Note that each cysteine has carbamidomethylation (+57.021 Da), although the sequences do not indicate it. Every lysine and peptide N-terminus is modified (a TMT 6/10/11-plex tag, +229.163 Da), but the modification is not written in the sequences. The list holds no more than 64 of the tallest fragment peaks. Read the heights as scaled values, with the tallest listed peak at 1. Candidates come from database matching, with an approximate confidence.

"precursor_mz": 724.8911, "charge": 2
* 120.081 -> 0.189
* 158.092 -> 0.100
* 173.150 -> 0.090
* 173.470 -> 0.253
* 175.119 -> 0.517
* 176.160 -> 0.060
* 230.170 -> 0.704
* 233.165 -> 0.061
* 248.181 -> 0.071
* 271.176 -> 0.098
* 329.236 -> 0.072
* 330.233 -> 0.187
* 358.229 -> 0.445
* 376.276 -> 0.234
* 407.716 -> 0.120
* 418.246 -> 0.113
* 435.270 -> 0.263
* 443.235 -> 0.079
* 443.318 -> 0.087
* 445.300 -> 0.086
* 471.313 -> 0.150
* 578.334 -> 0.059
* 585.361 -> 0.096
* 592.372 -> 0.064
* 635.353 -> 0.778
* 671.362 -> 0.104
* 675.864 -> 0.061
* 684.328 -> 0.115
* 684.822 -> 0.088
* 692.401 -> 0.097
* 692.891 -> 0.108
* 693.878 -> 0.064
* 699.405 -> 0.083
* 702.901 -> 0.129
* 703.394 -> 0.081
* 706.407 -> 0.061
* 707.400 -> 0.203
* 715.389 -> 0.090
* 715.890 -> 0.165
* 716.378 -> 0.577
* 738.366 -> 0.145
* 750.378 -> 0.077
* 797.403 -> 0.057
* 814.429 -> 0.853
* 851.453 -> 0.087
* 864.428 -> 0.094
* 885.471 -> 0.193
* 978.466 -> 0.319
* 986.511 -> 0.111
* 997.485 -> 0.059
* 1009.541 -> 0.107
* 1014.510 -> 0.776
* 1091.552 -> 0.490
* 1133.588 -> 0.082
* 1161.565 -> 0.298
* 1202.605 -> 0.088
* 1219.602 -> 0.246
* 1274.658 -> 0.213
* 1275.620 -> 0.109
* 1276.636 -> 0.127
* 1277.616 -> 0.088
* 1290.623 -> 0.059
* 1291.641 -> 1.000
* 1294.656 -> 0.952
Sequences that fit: {"QINNDAEFLR": 0.99}
Monoisotopic mass: 1447.7622 Da
Cleavages seen: 9 of 9
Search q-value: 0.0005
Species: Chlamydomonas reinhardtii
Neutral mass: 1447.768 Da
Ions assigned: y1+ +R at 175.119, y3+ +FL at 435.270, y5+ +AE at 635.353, y6+ +D at 750.378, y7+ +N at 864.428, y8+ +N at 978.466, y9+ +I at 1091.552, b1+ +Q at 358.229, b2+ +I at 471.313, b3+ +N at 585.361, b4+ +N at 699.405, b5+ +D at 814.429, b6+ +A at 885.471, b7+ +E at 1014.510, b8+ +F at 1161.565, b9+ +L at 1274.658, y1-NH3+ at 158.092, y2-NH3+ at 271.176, y3-NH3+ at 418.246, b5-NH3+ at 797.403, b7-NH3+ at 997.485, a1+ at 330.233, a2+ at 443.318, a7+ at 986.511, a8+ at 1133.588, p-H2O++ at 715.890, p-NH3++ at 716.378, immonium F at 120.081, cleaved tag at 230.170

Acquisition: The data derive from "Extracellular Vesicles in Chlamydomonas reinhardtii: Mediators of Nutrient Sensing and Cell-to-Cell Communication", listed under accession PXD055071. The biological source of the sample is Chlamydomonas reinhardtii. Sample conditions: material: extracellular vesicles from culture medium. The peptides come from proteins digested with trypsin. Measured on Orbitrap Fusion (HCD).